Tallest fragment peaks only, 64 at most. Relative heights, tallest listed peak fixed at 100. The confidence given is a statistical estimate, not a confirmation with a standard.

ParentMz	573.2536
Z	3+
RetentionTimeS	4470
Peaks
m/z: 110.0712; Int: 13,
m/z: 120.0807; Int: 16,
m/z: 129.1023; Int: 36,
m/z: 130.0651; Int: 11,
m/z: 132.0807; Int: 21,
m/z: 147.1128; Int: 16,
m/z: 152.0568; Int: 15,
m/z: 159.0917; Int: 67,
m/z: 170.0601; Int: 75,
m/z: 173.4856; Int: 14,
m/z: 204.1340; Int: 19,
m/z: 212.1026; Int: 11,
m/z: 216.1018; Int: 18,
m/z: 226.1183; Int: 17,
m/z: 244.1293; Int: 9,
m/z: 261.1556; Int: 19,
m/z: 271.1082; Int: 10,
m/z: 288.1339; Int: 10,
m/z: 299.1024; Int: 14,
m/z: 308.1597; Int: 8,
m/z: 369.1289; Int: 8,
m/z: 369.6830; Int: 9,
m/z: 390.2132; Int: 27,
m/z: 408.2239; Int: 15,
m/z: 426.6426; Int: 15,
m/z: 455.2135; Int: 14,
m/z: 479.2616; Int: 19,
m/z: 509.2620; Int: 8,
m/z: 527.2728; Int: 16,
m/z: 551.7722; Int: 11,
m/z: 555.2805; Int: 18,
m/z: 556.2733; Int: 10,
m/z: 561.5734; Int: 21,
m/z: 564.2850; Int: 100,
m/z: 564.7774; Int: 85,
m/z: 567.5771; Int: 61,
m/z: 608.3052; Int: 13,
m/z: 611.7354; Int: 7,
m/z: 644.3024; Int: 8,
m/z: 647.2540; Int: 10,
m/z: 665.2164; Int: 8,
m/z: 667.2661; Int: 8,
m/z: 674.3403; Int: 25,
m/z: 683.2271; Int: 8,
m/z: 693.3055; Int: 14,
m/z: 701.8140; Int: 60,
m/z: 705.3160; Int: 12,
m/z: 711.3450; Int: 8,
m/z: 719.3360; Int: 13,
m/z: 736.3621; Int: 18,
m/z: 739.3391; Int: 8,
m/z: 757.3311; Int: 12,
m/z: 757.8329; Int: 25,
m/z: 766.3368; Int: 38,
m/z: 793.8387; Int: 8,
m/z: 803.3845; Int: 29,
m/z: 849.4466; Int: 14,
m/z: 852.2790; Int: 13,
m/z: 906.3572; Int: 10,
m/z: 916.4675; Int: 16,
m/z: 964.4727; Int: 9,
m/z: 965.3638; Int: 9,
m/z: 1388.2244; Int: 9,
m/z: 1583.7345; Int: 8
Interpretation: WEDADHDLQEAFNK - very strong
Modified residues: none; Theoretical neutral mass: 1716.7380 Da; Error: +0.6 ppm; Intensity explained: 41%; Protein: Coatomer subunit epsilon (CHLRE_13g592450v5, A8IWB5); Protein positions: 218-231; Organism: Chlamydomonas reinhardtii; Observed mass: 1716.739 Da; Order taken from the database: A4-H6
What each peak is:
110.0712  H immonium
120.0807  F immonium
129.1023  y1-H2O
147.1128  y1
159.0917  W immonium
244.1293  y2-NH3
261.1556  y2
288.1339  a2
390.2132  y3-H2O
408.2239  y3
479.2616  y4
567.5771  prec-NH3 3+
608.3052  y5
611.7354  b10-NH3 2+
644.3024  y11 2+
647.2540  b11-NH3 2+
693.3055  y12-NH3 2+
701.8140  y12 2+
719.3360  y6-NH3
736.3621  y6
757.3311  y13-H2O 2+
766.3368  y13 2+
849.4466  y7
964.4727  y8

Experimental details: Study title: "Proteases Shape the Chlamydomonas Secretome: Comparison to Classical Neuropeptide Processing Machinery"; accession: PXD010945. Sample organism: Chlamydomonas reinhardtii. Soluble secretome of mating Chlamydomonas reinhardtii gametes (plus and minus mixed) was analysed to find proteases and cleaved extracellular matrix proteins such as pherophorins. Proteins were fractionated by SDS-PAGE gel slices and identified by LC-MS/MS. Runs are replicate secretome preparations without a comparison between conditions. Recorded for this sample: material: soluble secretome of mating gametes; extract: SDS-PAGE gel slice, tryptic digest. Enzymatic digestion was performed using trypsin. Spectra were acquired on Orbitrap Fusion.